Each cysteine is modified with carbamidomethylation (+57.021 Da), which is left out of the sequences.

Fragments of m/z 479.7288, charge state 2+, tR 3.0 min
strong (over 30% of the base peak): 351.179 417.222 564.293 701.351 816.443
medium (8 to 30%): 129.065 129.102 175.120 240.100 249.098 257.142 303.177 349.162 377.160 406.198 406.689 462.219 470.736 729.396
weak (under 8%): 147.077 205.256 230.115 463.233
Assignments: 175.12 is y_1 | 230.12 is a_2 | 240.10 is b_2-H2O | 303.18 is y_2 | 351.18 is y_5 2+ | 377.16 is b_3-H2O | 417.22 is y_3 | 564.29 is y_4 | 701.35 is y_5
Putative peptide: EQHFNQR (99%)
PTMs: none
Error: +1.4 ppm
Protein match: Cap-specific mRNA (nucleoside-2'-O-)-methyltransferase 1 (Cmtr1, Q9DBC3)
Location: 672-678
Precursor neutral mass: 957.443 Da

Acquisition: Derived from Mus musculus. The study asks how amino acids regulate ammonia removal and shows that SIRT4 removes lysine carbamylation from ornithine transcarbamylase (OTC K307) to inactivate it. These two runs are carbamyl-lysine-enriched peptide analyses of mouse liver, used to screen for carbamylated proteins. Peptides were generated by digestion with trypsin. Instrument and fragmentation method: Orbitrap Fusion Lumos, HCD.